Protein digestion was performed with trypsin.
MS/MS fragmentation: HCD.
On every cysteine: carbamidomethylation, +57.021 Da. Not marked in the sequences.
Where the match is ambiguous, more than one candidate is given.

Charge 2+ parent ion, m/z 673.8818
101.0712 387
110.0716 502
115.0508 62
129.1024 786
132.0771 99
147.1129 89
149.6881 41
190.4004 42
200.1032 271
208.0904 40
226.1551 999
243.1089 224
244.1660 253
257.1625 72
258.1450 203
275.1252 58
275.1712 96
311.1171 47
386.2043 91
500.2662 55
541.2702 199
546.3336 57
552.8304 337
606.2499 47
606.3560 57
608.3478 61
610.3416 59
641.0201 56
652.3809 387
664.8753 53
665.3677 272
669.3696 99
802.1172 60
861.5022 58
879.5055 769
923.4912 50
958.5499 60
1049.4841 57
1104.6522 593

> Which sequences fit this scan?
1) (+43.01)-AQPKPLKHEQK [near certain]

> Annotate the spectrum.
y1 147.1129, y2 275.1712, y4 541.2702, y5 669.3696, y7 879.5055, y9 1104.6522, y9++ 552.8304, b1 115.0508, b2 243.1089, y1-H2O 129.1024, y2-H2O 257.1625, y2-NH3 258.1450, y3-H2O 386.2043, y7-H2O 861.5022, y10-NH3++ 608.3478, precursor-H2O++ 664.8753, precursor-NH3++ 665.3677, internal PK 226.1551, Q immonium 101.0712, H immonium 110.0716